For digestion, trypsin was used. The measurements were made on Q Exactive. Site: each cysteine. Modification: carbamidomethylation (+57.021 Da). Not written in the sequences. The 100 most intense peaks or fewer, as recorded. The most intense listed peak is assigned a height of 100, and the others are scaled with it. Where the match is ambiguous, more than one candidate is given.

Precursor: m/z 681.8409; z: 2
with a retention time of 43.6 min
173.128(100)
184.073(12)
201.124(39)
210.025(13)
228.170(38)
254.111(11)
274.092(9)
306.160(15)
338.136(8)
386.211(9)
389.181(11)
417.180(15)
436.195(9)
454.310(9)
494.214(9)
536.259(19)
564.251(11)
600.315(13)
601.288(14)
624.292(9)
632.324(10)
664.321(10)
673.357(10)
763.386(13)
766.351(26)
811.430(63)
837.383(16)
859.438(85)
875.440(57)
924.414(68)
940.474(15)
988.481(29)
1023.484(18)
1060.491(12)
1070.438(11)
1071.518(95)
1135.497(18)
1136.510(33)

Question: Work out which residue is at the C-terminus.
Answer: Arginine [R].

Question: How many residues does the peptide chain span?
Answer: A total of 11 residues.

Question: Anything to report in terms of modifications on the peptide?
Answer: The answer is yes: oxidation on M3.

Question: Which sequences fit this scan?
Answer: VKM[Oxidation]EPVVEEMR (almost certain, 99%)

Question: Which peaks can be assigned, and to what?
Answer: 228.170 b2+ | 306.160 y2+ | 564.251 y4+ | 859.438 y7+ | 988.481 y8+ | 1071.518 y9-CH4SO+ | 1135.497 y9+

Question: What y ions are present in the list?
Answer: y2, y4, y7, y8 and y9.

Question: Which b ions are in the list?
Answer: b2.

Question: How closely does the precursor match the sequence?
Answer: Expected m/z 681.8414; deviation -0.8 ppm.

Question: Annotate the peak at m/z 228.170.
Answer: The identity of the m/z 228.170 peak is b2+: the first 2 residues (VK), charge 1+.